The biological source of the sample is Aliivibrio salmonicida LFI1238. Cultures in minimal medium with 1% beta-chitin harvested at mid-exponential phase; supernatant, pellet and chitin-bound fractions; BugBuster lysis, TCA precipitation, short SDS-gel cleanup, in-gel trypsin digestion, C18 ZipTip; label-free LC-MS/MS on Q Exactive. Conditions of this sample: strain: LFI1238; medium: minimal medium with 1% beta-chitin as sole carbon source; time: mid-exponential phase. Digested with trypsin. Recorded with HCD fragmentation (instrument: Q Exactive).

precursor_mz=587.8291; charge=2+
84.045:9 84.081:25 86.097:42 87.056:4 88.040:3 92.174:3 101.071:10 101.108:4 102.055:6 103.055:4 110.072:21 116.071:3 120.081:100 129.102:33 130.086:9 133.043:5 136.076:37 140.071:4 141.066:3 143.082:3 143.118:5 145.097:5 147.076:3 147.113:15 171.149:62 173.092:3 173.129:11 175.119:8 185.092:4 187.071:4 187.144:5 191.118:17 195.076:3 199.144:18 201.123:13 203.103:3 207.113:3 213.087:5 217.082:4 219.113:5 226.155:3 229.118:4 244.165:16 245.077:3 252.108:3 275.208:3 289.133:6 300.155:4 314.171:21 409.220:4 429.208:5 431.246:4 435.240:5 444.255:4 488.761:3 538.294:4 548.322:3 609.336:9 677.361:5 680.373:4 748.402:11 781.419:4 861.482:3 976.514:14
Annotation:
mz,ion
171.15,a2
86.10,imm(L/I)
129.10,y1-18
84.08,imm(K-17)
314.17,b3
199.14,b2
147.11,y1
976.51,y8
748.40,y6
130.09,y1-17
84.05,imm(E-18)
102.06,imm(E)
677.36,y5
435.24,y3
133.04,imm(C(cam))
431.25,y7^2
101.11,imm(K)
538.29,y9^2
300.16,int DIA
861.48,y7
275.21,y2
88.04,imm(D)
488.76,y8^2
548.32,y4
Proposed sequence: VVDIAEIC[Carbamidomethyl]KK - very strong
Calculated mass: 1173.6427 Da
Precursor error: +0.8 ppm
Share of listed intensity explained: 46%
Bonds covered: 9 of 9
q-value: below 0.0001
Source protein: Cystathionine gamma-synthase (O-succinylhomoserin (Thiol)-lyase) (metB, B6EMM7)
Organism: Aliivibrio salmonicida
Neutral mass: 1173.644 Da
Stretches of unproven order: none
Further peaks fit a co-eluting peptide: KNADPDSSYTASLYAR [z=3] - y1 175.12, y3 409.22, b4 429.21, y5 609.34, y6 680.37, y7 781.42